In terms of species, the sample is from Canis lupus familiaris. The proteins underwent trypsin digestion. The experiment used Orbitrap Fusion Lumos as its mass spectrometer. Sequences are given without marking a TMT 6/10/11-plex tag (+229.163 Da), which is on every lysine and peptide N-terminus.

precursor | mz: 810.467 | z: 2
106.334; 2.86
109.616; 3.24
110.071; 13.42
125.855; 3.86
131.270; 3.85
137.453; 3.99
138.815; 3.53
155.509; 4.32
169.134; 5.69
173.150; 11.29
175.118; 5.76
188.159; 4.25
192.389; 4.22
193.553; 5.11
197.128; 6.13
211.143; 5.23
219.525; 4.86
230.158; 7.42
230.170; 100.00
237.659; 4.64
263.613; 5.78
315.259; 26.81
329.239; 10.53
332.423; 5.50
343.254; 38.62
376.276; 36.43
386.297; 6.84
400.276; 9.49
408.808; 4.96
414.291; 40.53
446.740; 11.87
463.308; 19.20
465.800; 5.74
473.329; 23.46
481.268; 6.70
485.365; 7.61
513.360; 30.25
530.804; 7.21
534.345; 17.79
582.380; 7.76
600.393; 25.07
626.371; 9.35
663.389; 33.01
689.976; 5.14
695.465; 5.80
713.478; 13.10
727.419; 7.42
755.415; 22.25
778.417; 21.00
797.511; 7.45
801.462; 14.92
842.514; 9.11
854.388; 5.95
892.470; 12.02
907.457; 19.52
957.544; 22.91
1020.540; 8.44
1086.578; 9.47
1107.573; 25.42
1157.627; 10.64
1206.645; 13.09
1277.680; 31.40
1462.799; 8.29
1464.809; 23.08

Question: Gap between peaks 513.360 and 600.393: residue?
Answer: The difference is 87.033, which corresponds to serine (S), residue mass 87.032.

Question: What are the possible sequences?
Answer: IAVSIEDEASK
Estimated probability: 0.99

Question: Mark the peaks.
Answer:
cleaved tag	230.17
a1	315.26
b1	343.25
y1	376.28
a2	386.30
b2	414.29
y2	463.31
a3	485.37
b3	513.36
y3	534.35
b4-H2O	582.38
b4	600.39
y4	663.39
b5-H2O	695.47
b5	713.48
y5	778.42
precursor-H2O(2+)	801.46
b6	842.51
y6	907.46
b7	957.54
y7	1020.54
b8	1086.58
y8	1107.57
b9	1157.63
y9	1206.65
y10	1277.68